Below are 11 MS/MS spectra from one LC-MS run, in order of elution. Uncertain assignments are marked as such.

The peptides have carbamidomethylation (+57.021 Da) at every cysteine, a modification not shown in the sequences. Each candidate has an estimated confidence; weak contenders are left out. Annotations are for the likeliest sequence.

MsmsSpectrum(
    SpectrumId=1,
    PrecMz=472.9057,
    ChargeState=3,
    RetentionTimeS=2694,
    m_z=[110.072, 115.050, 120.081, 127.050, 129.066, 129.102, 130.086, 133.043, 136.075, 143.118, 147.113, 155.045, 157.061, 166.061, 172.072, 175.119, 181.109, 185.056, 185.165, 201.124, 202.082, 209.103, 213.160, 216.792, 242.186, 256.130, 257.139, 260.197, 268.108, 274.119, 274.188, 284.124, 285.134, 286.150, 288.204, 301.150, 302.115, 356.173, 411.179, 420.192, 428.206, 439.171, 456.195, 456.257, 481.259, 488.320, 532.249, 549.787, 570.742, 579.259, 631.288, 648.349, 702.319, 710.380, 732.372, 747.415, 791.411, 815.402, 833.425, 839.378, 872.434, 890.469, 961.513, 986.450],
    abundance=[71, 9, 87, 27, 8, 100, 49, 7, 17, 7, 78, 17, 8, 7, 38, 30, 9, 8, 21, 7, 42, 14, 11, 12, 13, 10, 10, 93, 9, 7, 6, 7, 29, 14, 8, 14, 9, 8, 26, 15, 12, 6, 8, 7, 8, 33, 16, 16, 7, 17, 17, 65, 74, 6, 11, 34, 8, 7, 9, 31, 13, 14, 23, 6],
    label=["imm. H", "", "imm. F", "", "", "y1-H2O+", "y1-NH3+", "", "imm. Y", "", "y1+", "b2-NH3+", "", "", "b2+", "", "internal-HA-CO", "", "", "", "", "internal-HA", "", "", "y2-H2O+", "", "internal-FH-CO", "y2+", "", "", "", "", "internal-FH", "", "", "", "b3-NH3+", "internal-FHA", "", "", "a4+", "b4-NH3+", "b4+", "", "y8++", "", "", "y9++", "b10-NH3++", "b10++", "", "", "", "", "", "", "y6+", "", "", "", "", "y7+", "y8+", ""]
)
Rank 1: GNFHAVYRD(-18.01)DLK (0.45); GNFHAVYRDD(-18.01)LK (0.45)
From protein: Protein S100-A8 (S100A8, P05109)
Position in protein: 24-35
Organism: Homo sapiens

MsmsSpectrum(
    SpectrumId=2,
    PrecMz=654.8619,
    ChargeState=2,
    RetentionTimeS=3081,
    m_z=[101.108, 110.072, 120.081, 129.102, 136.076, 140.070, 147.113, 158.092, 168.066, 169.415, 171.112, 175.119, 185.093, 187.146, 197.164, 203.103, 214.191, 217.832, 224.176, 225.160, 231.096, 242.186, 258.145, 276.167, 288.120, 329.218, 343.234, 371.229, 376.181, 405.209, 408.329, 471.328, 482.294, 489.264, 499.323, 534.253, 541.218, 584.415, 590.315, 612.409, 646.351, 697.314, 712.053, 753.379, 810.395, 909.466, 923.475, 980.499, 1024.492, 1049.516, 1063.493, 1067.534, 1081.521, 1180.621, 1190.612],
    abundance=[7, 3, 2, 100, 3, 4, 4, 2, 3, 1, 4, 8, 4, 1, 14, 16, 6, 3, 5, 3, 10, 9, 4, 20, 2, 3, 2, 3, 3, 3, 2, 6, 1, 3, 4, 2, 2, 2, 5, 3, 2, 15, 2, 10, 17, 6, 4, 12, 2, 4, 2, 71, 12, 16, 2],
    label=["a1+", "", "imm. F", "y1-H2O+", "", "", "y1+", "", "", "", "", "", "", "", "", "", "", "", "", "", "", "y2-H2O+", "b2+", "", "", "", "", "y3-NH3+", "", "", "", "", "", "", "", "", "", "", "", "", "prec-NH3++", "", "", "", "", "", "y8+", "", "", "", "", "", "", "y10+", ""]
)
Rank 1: KEKN(+0.98)VSSFQLK (0.65); KEKNVSSFQ(+0.98)LK (0.10)

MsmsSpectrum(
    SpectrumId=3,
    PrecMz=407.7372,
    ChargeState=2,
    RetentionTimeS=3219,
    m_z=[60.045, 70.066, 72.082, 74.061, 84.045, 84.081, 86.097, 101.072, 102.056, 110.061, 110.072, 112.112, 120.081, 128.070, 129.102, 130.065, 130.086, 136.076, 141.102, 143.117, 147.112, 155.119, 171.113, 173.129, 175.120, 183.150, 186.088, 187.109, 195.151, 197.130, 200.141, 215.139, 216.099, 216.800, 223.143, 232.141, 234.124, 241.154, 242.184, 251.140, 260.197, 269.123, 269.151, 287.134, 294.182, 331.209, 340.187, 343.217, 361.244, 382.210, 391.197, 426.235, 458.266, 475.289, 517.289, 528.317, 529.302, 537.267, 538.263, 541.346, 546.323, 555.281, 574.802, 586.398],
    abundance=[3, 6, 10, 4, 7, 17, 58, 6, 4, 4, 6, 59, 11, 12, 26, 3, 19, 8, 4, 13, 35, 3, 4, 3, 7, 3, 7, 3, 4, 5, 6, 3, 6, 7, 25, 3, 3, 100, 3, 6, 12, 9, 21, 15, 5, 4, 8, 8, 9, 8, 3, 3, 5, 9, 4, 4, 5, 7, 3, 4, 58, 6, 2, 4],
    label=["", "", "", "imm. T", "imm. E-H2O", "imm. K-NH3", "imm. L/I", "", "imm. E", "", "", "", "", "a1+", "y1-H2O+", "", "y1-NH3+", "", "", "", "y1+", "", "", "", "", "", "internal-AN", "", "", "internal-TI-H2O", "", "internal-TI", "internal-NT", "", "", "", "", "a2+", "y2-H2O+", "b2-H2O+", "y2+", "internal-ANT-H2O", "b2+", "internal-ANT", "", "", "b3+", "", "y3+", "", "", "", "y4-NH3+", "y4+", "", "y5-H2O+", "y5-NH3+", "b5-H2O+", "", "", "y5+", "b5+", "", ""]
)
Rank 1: (+26.02)-ELANTIK (0.80)

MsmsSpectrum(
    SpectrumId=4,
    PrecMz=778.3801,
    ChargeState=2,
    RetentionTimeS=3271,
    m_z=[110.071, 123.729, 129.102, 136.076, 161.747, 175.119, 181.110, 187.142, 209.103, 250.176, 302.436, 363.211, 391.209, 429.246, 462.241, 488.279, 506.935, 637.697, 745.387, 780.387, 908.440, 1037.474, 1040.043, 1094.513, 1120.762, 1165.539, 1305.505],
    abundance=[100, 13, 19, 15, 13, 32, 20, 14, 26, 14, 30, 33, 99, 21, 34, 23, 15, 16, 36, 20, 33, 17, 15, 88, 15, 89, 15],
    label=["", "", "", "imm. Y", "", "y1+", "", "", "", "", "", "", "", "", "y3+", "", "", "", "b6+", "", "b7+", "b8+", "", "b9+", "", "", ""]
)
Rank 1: KWN(+0.98)TTLYEGTWR (0.30)

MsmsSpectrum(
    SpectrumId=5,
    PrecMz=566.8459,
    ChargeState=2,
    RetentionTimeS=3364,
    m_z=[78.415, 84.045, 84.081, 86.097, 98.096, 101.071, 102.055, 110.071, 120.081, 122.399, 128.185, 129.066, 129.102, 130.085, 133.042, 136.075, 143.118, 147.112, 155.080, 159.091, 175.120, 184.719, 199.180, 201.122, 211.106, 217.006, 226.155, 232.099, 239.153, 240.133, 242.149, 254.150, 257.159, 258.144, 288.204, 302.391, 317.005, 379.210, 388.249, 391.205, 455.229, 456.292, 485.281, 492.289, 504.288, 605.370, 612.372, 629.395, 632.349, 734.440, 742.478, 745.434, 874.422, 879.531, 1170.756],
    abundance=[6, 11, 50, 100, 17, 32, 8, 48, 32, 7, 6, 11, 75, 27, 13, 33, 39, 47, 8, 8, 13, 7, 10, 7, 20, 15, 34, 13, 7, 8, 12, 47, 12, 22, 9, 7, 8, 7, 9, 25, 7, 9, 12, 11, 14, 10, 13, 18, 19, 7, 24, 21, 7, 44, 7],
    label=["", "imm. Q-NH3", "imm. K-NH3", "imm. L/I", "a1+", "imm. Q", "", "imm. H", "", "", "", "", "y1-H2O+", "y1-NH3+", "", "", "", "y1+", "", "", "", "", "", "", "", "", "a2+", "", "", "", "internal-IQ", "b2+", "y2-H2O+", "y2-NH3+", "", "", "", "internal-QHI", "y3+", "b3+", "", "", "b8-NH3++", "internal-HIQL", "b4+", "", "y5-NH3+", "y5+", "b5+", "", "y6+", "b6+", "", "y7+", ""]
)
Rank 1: (+26.02)-VQHIQLLQK (0.85)
PTMs: an acetaldehyde adduct on the N-terminus
Share of listed intensity explained: 69%
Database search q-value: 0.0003
From protein: Fibrinogen alpha chain (FGA, P02671)
Position in protein: 149-157
Organism: Homo sapiens
Residues the ladder does not order: V1-Q2, L7-Q8

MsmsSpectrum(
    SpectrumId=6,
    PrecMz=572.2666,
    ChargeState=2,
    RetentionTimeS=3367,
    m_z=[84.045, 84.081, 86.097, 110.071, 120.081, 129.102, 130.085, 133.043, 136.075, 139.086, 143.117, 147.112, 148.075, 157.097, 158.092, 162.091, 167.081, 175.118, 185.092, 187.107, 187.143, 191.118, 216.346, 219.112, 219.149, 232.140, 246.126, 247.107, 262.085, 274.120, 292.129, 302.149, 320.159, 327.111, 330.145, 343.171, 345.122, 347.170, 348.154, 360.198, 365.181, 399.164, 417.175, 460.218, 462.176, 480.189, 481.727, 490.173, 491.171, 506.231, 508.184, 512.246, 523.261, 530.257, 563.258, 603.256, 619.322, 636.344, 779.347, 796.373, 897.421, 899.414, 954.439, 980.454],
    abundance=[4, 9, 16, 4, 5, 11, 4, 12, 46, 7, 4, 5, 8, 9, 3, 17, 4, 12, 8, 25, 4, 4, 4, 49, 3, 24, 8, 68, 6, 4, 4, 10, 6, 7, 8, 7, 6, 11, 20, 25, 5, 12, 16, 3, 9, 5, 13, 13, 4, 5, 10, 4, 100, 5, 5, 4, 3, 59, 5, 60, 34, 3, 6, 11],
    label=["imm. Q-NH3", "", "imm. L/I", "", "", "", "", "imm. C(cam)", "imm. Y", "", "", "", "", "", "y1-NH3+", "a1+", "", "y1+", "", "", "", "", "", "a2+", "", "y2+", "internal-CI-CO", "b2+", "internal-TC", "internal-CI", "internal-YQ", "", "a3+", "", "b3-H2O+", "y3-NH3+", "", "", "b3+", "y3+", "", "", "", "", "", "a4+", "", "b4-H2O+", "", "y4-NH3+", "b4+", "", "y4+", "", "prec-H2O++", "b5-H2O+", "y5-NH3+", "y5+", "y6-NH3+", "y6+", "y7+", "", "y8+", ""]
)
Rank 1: (+26.02)-YGTCIYQGR (0.90)
PTMs: an acetaldehyde adduct on the N-terminus
Share of listed intensity explained: 73%
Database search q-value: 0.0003
Residues the ladder does not order: none

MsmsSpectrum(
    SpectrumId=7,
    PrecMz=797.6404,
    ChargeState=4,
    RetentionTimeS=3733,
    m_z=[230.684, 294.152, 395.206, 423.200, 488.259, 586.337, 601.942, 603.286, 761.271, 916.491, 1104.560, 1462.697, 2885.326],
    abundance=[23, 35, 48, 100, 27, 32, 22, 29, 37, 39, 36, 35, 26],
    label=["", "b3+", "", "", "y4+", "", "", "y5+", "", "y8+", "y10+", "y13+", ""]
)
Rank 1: GHVLFRPTVSQQQSCPTCSTSLLN(+0.98)GHFK (0.60)

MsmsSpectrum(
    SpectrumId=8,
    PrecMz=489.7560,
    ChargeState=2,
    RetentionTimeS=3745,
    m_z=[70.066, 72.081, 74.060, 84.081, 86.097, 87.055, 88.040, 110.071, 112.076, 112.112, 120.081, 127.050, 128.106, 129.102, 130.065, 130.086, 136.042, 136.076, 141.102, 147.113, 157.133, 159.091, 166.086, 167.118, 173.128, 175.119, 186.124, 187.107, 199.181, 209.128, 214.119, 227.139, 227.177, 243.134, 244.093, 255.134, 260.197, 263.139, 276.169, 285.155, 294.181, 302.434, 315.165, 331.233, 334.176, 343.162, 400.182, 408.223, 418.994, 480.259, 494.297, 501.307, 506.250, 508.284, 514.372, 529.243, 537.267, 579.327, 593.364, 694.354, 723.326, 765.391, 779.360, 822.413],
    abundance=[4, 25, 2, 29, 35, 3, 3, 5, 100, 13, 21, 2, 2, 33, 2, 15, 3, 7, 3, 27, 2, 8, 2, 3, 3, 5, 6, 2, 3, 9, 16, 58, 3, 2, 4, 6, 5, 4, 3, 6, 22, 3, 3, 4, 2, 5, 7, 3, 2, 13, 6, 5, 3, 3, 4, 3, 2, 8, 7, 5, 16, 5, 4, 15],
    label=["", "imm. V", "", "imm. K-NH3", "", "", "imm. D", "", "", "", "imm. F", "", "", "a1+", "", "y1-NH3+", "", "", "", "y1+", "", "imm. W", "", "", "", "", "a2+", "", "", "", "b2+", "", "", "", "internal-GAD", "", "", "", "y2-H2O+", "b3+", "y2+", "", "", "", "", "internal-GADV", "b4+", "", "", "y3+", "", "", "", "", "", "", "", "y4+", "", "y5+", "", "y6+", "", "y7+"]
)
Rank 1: K(+27.99)GADVWFK (0.85); (+27.99)-KGADVWFK (0.05)
PTMs: formylation on K1
Share of listed intensity explained: 43%
From protein: Protein S100-A8 (S100A8, P05109)
Position in protein: 49-56
Organism: Homo sapiens
Residues the ladder does not order: none

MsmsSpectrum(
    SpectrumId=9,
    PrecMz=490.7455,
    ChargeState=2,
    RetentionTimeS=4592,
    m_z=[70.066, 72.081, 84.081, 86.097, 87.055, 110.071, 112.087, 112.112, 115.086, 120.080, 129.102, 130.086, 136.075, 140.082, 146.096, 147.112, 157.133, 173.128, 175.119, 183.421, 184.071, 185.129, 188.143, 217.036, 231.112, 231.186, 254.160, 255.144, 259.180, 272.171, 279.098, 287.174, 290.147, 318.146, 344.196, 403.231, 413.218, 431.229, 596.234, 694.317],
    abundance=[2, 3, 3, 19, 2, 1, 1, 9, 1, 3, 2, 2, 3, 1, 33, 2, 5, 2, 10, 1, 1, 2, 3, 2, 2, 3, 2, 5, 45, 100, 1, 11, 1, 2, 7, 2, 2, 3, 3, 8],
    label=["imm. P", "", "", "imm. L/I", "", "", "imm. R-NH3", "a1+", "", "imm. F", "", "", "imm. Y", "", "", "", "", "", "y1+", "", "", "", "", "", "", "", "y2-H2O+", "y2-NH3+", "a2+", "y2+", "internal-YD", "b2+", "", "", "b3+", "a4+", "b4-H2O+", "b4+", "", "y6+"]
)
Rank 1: (+26.02)-IFGSYDPR (0.90)
PTMs: an acetaldehyde adduct on the N-terminus
Share of listed intensity explained: 75%
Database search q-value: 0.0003
From protein: Cathepsin G (CTSG, P08311)
Position in protein: 175-182
Organism: Homo sapiens
Residues the ladder does not order: I1-F2, Y5-D6

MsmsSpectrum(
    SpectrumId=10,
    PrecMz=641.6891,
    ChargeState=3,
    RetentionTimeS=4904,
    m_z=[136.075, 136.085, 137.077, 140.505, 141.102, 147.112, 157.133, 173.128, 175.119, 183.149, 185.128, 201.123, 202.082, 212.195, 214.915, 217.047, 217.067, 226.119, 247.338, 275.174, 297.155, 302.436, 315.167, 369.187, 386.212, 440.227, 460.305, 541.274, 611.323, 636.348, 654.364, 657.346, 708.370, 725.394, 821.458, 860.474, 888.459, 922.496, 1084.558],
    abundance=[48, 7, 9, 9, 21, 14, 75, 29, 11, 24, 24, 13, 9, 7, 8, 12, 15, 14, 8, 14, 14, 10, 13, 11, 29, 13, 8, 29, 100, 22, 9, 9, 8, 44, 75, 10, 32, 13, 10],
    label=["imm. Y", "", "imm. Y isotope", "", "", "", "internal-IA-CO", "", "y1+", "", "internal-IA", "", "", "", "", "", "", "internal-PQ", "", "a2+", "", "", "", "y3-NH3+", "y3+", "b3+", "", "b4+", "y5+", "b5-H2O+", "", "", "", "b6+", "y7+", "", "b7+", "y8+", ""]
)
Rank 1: (+26.02)-IYHTIAYLTPLPQPNR (0.90)
PTMs: an acetaldehyde adduct on the N-terminus
Share of listed intensity explained: 68%
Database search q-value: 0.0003
From protein: Microsomal glutathione S-transferase 1 (MGST1, P10620)
Position in protein: 115-130
Organism: Homo sapiens
Residues the ladder does not order: I1-H3, I5-A6, P10-L11, P12-Q13, P14-N15

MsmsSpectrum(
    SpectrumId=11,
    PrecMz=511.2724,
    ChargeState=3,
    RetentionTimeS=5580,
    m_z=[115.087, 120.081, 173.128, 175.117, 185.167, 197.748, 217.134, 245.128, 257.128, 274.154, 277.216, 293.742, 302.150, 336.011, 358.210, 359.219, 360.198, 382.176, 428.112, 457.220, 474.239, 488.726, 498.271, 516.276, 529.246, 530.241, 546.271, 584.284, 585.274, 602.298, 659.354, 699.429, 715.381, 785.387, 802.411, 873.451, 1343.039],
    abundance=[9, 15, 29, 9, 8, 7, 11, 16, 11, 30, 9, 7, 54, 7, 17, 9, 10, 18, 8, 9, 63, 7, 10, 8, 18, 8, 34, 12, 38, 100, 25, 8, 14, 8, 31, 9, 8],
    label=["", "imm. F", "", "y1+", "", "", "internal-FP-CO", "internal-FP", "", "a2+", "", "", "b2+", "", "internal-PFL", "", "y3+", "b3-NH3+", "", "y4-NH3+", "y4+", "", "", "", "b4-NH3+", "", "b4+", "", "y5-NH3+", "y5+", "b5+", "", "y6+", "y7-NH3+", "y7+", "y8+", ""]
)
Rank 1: (+26.02)-QFPFLASIQNQGR (0.85)
PTMs: an acetaldehyde adduct on the N-terminus
Share of listed intensity explained: 76%
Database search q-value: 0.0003
From protein: Azurocidin (AZU1, P20160)
Position in protein: 37-49
Organism: Homo sapiens
Residues the ladder does not order: Q1-F2, P3-F4, Q11-G12

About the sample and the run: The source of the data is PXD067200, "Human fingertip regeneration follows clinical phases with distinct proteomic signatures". Sample from Homo sapiens. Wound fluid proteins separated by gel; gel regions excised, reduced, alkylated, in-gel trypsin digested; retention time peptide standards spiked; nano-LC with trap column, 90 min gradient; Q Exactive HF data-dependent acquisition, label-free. The sample: material: wound fluid; clinical group: fingertip amputation wound; treatment: silicone finger cap. Digest: trypsin. Spectra were acquired on Q Exactive HF.